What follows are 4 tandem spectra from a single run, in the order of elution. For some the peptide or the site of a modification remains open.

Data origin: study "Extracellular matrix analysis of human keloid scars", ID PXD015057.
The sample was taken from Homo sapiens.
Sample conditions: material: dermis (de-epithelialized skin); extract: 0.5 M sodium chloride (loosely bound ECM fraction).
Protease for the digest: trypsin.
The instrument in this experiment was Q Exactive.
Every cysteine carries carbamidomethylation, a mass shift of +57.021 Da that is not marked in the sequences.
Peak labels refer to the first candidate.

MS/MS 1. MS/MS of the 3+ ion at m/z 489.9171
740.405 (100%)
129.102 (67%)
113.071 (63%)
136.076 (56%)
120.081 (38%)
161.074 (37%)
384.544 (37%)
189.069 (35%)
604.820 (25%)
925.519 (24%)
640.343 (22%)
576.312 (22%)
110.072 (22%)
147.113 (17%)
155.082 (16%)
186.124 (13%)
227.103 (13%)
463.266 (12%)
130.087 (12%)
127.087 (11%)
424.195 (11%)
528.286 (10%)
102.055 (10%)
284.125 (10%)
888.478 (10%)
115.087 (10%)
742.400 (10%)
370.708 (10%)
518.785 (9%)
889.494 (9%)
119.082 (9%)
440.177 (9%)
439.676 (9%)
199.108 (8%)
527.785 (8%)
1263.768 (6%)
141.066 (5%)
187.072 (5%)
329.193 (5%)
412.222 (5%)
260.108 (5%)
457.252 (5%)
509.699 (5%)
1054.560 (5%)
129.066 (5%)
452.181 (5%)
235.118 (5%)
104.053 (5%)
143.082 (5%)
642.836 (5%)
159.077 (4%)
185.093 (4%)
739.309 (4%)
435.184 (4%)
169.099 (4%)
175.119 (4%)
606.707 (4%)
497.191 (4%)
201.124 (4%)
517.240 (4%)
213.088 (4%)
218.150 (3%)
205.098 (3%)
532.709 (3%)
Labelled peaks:
  102.055 immonium E
  104.053 immonium M
  161.074 a2
  175.119 y1
  189.069 b2
  260.108 b3
  284.125 int GPE
  329.193 y3
  370.708 y7(2+)
  412.222 int PEGK
  457.252 y4
  463.266 y9(2+)
  518.785 y10-H2O(2+)
  527.785 y10(2+)
  528.286 y10(2+) 13C
  576.312 y11(2+)
  604.820 y12(2+)
  640.343 y13(2+)
  740.405 y7
  925.519 y9
  1054.560 y10
Match: GMAGPEGKP[Oxidation]GLQGPR [70%]; else another sequence or form [30%]

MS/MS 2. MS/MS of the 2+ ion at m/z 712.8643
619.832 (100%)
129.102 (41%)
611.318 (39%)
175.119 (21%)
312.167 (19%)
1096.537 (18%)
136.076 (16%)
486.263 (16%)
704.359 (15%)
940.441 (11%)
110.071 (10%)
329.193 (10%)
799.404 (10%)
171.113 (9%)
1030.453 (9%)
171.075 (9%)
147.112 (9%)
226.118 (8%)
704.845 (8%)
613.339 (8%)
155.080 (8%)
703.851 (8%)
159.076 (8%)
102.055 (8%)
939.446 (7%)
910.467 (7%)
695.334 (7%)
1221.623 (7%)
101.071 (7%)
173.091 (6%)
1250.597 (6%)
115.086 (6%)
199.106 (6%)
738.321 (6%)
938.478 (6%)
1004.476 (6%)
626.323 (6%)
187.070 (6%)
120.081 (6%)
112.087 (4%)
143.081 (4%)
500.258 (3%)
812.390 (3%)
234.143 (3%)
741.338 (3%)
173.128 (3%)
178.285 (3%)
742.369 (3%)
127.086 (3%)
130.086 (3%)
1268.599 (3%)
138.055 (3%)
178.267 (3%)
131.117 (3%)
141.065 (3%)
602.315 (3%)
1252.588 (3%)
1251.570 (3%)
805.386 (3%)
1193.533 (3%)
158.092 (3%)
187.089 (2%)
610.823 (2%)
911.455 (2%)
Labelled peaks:
  102.055 immonium E
  112.087 immonium R-NH3
  127.086 int PG-CO
  143.081 int P[Oxidation]G-CO
  155.080 int PG
  158.092 y1-NH3
  159.076 a2
  171.075 int P[Oxidation]G
  171.113 int GL
  175.119 y1
  187.070 b2
  312.167 y3-NH3
  329.193 y3
  500.258 y5
  610.823 y12-H2O(2+)
  611.318 y12-NH3(2+)
  613.339 y6
  619.832 y12(2+)
  626.323 b6
  703.851 precursor-H2O(2+)
  704.359 precursor-NH3(2+)
  799.404 y8
  812.390 b8
  938.478 y9-NH3
  1096.537 b11
  1221.623 y12-NH3
  1250.597 b13
Match: GEP[Oxidation]GLRGEIGNPGR [40%]; else another sequence or form [60%]

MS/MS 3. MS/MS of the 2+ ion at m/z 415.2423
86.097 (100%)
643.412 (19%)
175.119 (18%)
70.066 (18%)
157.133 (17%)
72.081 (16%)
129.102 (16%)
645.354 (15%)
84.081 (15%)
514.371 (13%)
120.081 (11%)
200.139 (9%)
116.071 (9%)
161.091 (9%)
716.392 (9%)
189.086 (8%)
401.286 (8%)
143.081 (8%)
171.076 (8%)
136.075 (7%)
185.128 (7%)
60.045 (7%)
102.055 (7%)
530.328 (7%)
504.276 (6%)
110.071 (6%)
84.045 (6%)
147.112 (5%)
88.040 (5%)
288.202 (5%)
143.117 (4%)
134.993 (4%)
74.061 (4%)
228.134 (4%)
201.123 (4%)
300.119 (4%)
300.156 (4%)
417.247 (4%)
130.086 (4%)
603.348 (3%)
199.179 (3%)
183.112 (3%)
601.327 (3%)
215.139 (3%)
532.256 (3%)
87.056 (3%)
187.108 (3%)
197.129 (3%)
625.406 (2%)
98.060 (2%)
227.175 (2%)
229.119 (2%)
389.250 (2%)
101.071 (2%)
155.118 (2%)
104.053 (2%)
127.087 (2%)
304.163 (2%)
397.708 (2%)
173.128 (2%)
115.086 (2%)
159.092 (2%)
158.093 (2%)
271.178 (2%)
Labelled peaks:
  84.045 immonium E-H2O
  86.097 immonium L/I
  88.040 immonium D
  102.055 immonium E
  157.133 a2
  158.093 y1-NH3
  175.119 y1
  185.128 b2
  300.156 b3
  304.163 y2
  417.247 y3
  530.328 y4
  645.354 y5
  716.392 y6
Match: LADLIER [90%]
Precursor error: -0.6 ppm
Matched intensity: 41%

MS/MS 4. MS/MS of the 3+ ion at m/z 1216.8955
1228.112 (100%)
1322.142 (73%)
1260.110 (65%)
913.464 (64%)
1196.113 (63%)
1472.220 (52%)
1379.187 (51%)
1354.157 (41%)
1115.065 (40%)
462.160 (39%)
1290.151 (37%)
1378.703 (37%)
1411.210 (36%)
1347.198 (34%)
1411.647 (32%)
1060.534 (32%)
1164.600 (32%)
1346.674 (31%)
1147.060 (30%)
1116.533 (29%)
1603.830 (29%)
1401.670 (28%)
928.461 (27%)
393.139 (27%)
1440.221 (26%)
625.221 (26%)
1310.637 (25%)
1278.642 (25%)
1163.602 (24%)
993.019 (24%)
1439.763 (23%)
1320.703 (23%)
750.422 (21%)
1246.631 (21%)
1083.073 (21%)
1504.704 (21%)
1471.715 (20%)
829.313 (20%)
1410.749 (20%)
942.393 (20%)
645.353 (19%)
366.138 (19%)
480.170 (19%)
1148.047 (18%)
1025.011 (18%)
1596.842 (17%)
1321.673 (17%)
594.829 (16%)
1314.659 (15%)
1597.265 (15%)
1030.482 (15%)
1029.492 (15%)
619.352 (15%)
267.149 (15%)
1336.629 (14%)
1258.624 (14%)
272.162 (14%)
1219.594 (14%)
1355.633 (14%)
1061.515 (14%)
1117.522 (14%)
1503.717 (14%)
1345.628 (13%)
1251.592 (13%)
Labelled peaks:
  272.162 int ITG
  393.139 b3
  462.160 b4-H2O
  480.170 b4
  594.829 y10(2+)
  619.352 y5
  625.221 b5-H2O
  645.353 y11(2+)
  750.422 y13(2+)
  829.313 b6
  942.393 b7
  993.019 y18-CH4SO(2+)
  1025.011 y18(2+)
  1115.065 y20-CH4SO(2+)
  1147.060 y20(2+)
  1228.112 y22-CH4SO(2+)
  1251.592 y22-NH3(2+)
  1260.110 y22(2+)
  1310.637 y23(2+)
  1322.142 y24-CH4SO(2+)
  1345.628 y24-NH3(2+)
  1354.157 y24(2+)
  1401.670 y25-H2O(2+)
  1503.717 y26(2+)
Match: NDYSYWLSTPEPM[Oxidation]PM[Oxidation]SM[Oxidation]APITGENIRPFISR [5%]; else NDYSYWLSTPEP[Oxidation]MPM[Oxidation]SM[Oxidation]APITGENIRPFISR [5%]; else NDYSYWLSTPEPM[Oxidation]P[Oxidation]MSM[Oxidation]APITGENIRPFISR [5%]; else NDYSYWLSTPEP[Oxidation]MP[Oxidation]MSM[Oxidation]APITGENIRPFISR [5%]; else another sequence or form [80%]
The doubt is over which residue is modified.